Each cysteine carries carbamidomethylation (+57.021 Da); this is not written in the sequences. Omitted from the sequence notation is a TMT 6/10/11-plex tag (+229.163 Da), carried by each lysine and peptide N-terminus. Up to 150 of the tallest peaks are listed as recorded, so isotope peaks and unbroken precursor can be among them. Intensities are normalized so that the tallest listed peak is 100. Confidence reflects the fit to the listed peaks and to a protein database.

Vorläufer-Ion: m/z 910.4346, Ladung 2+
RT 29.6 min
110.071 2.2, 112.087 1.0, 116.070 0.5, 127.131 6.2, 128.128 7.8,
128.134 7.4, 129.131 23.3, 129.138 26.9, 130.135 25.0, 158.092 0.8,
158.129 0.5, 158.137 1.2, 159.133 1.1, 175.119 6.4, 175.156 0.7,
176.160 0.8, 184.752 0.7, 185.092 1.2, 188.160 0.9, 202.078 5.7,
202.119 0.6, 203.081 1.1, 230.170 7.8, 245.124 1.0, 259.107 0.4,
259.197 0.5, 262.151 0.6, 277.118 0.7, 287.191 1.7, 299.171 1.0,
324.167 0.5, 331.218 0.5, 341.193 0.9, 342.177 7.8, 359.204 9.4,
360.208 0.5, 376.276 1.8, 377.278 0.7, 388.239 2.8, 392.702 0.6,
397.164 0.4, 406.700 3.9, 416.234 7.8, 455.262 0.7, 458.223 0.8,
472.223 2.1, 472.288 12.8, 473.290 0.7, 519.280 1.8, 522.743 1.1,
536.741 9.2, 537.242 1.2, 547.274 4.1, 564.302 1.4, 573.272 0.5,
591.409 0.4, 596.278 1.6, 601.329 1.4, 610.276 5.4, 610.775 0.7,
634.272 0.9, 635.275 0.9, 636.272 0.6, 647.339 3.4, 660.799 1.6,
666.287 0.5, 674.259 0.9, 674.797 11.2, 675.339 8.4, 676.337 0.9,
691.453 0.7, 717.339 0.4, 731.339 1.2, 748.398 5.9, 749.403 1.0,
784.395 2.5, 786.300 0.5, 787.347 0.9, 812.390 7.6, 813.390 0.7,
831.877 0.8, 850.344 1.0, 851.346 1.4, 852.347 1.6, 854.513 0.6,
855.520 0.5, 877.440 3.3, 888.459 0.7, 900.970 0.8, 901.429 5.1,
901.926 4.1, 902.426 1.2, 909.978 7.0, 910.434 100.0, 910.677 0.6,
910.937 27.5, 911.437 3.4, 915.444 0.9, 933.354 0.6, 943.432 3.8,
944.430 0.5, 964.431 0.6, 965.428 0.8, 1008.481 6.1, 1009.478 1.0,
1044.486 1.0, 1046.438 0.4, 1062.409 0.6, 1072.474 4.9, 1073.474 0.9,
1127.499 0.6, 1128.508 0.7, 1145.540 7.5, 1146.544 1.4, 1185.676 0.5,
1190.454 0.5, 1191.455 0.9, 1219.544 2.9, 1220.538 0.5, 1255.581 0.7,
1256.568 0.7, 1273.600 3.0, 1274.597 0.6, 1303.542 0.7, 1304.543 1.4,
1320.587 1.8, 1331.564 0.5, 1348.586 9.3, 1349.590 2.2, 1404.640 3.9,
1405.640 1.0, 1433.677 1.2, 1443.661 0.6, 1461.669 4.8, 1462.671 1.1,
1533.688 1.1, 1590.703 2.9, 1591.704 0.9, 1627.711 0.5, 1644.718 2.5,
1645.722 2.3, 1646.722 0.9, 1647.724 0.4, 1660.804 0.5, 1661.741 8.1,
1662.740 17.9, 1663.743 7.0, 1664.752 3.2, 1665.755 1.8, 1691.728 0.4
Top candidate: GEMQHMEFEIPSR - 0.99
Modifications: only the fixed ones; Chemical formula: C75[13C]4H123N20[15N]O24S2; Calculated monoisotopic mass: 1818.8596 Da; Error: -2.7 ppm; Order not fixed by the main ion series: none
Peak assignments: 110.071: imm(H); 112.087: imm(R-NH3); 127.131: tag reporter; 128.128: tag reporter; 128.134: tag reporter; 129.131: tag reporter; 129.138: tag reporter; 130.135: tag reporter; 158.092: y1-NH3; 175.119: y1; 185.092: PS internal; 230.170: tag ion; 245.124: y2-NH3; 259.107: EF-H2O internal; 259.197: a1; 262.151: y2; 277.118: EF internal; 287.191: b1; 341.193: y3-H2O; 342.177: y3-NH3; 359.204: y3; 360.208: y3 M+1; 388.239: a2; 397.164: MQH internal; 416.234: b2; 455.262: y4-NH3; 472.223: b6++; 472.288: y4; 473.290: y4 M+1; 519.280: a3; 536.741: b7++; 537.242: b7++ M+1; 547.274: b3; 573.272: y9++; 601.329: y5; 610.276: b8++; 610.775: b8++ M+1; 647.339: a4; 666.287: b9-NH3++; 674.797: b9++; 675.339: b4; 676.337: b4 M+1; 731.339: b10++; 748.398: y6; 749.403: y6 M+1; 784.395: a5; 812.390: b5; 813.390: b5 M+1; 877.440: y7; 901.429: p-H2O++; 901.926: p-H2O++ M+1; 902.426: p-H2O++ M+2; 910.434: p++; 910.937: p++ M+1; 911.437: p++ M+2; 943.432: b6; 944.430: b6 M+1; 1008.481: y8; 1009.478: y8 M+1; 1044.486: a7; 1072.474: b7; 1073.474: b7 M+1; 1128.508: y9-NH3; 1145.540: y9; 1146.544: y9 M+1; 1219.544: b8; 1220.538: b8 M+1; 1255.581: y10-H2O; 1256.568: y10-NH3; 1273.600: y10; 1274.597: y10 M+1; 1320.587: a9; 1331.564: b9-NH3; 1348.586: b9; 1349.590: b9 M+1; 1404.640: y11; 1405.640: y11 M+1; 1433.677: a10; 1443.661: b10-H2O; 1461.669: b10; 1462.671: b10 M+1; 1533.688: y12
Likely also present: ECDTDIYTTIK (2+), giving 376.276: y1; 634.272: b3; 691.453: y4; 850.344: b5; 854.513: y5

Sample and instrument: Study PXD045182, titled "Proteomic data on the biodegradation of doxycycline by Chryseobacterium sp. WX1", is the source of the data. The sample material stems from Chryseobacterium sp. P567. Experimental condition: strain: WX1; material: cells; time: 24 h; medium: doxycycline degradation medium. The peptides result from digestion with trypsin. Fragment spectra were generated by HCD and measured on Orbitrap Exploris 480.